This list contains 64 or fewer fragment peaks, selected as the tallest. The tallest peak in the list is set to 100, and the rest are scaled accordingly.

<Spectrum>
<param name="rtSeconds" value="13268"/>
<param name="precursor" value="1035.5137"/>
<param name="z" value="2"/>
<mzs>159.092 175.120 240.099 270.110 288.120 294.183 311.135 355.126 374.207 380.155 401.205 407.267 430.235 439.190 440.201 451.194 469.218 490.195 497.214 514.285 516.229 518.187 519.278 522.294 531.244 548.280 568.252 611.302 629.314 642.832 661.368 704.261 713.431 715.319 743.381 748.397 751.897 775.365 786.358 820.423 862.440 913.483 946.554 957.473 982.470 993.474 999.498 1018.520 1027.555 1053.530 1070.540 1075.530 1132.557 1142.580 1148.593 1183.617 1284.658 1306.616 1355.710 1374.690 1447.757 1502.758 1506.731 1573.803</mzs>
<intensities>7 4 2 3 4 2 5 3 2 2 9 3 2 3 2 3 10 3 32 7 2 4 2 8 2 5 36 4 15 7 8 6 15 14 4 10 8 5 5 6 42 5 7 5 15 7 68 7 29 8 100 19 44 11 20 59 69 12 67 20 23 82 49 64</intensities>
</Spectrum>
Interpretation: (pyro)-QQAWAFATLAHNSLNSATR
Match confidence: high
PTMs: cyclisation to pyroglutamate on the N-terminus
Share of listed intensity explained: 66%
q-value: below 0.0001
Organism: Toxoplasma gondii
Annotated peaks:
- y10, 1070.540
- y14, 1502.758
- y12, 1284.658
- y9, 999.498
- y13, 1355.710
- y15, 1573.803
- y11, 1183.617
- y8, 862.440
- b5, 568.252
- b4, 497.214
- b9-H2O, 982.470
- b6, 715.319
- a4, 469.218
- y7, 748.397
- y14^2, 751.897
- y6, 661.368
- b10-H2O, 1053.530
- imm W, 159.092
- y12^2, 642.832
- y5, 548.280
- b7, 786.358
- b3, 311.135
- y1, 175.120
- y14-NH3^2, 743.381
- b2, 240.099

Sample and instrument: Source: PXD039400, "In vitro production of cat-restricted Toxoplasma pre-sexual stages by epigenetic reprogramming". Species listed for the study: Homo sapiens and Toxoplasma gondii RH. Conditions of this sample: strain: RH AP2XII-1 mAID / AP2XI-2 mAID; material: infected human foreskin fibroblast cells; genotype: AP2XII-1 and AP2XI-2 conditional double knockdown (auxin-inducible degron); treatment: indole-3-acetic acid (AP2 depletion); time: 48 h; medium: DMEM with 10% fetal bovine serum. The enzyme used for digestion was trypsin. Measurements were performed with Q Exactive HF as the instrument.